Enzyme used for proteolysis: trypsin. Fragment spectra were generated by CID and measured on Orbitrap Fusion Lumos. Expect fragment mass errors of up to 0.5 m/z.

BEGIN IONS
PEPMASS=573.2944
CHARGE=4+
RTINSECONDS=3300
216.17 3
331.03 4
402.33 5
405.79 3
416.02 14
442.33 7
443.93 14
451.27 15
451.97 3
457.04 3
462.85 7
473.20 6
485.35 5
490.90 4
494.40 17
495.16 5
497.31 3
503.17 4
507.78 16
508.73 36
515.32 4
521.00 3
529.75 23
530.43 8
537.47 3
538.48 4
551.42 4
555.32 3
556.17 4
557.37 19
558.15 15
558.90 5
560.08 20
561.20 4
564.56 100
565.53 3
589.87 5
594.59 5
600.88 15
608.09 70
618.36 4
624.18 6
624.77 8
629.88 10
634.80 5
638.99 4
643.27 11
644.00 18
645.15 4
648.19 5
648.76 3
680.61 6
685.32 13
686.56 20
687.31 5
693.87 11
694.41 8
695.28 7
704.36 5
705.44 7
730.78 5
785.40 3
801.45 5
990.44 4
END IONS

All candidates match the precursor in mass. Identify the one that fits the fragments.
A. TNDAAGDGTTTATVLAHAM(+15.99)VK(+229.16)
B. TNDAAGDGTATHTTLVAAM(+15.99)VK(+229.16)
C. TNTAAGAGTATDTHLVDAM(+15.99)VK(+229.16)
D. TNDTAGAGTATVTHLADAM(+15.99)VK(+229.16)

A.

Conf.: probable
Annotated peaks: 216.17 (b2), 402.33 (b4), 416.02 (y5^2), 443.93 (b10-H2O^2), 494.40 (b11-H2O^2), 608.09 (y9^2), 629.88 (b14-H2O^2), 685.32 (b8-NH3 or y11-H2O^2), 686.56 (b15-H2O^2 or y19-H2O^3), 693.87 (y11^2 or y4)